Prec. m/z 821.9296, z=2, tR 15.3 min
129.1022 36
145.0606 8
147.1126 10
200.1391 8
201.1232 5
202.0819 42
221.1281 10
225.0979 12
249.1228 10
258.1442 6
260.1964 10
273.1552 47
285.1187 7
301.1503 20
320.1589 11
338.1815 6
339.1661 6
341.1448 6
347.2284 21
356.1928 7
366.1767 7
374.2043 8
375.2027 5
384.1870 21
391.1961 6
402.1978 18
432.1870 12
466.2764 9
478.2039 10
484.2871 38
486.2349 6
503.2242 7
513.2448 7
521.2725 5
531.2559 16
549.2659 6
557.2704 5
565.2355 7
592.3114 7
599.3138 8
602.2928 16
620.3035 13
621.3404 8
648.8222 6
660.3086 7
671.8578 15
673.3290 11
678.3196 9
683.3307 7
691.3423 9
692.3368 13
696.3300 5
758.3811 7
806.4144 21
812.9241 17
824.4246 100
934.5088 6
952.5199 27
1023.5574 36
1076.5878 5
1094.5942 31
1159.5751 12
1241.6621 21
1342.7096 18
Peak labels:
- y(1)-H2O, 129.10
- b(2), 145.06
- y(1), 147.11
- int(AK), 200.14
- int(VT), 201.12
- b(3), 202.08
- int(TF-CO), 221.13
- int(HS), 225.10
- int(TF), 249.12
- int(GVT), 258.14
- y(2), 260.20
- a(4), 273.16
- b(4), 301.15
- int(TFA), 320.16
- int(HSL), 338.18
- int(PQD), 341.14
- y(3), 347.23
- a(5), 374.20
- b(5)-H2O, 384.19
- int(TFAA), 391.20
- b(5), 402.20
- y(4)-H2O, 466.28
- int(PQDH), 478.20
- y(4), 484.29
- a(6), 521.27
- b(6)-H2O, 531.26
- b(6), 549.27
- int(PQDHS), 565.24
- a(7), 592.31
- y(5), 599.31
- b(7)-H2O, 602.29
- b(7), 620.30
- y(11)^2+, 621.34
- b(13)^2+, 648.82
- y(12)^2+, 671.86
- b(8)-H2O, 673.33
- int(PQDHSL), 678.32
- b(14)-H2O^2+, 683.33
- b(8), 691.34
- b(14)^2+, 692.34
- y(7)-H2O, 806.41
- parent-H2O^2+, 812.92
- y(7), 824.42
- y(8)-H2O, 934.51
- y(8), 952.52
- y(9), 1023.56
- y(10)-H2O, 1076.59
- y(10), 1094.59
- b(12), 1159.58
- y(11), 1241.66
- y(12), 1342.71
Proposed sequence: SGGVTFAAKPQDHSLK
P(correct): 0.99
PTMs: none
Calculated mass: 1641.8475 Da
Error: -1.7 ppm
Protein match: Large ribosomal subunit protein uL4 (rplD, B6EPS6)
Measured neutral mass: 1641.845 Da

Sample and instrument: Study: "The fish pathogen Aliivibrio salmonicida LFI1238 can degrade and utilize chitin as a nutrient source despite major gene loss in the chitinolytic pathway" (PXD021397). The origin of the sample is Aliivibrio salmonicida LFI1238. Recorded for this sample: strain: LFI1238; medium: minimal medium with 1% beta-chitin as sole carbon source; time: mid-exponential phase. The proteins had been digested by trypsin. Acquisition: HCD on Q Exactive.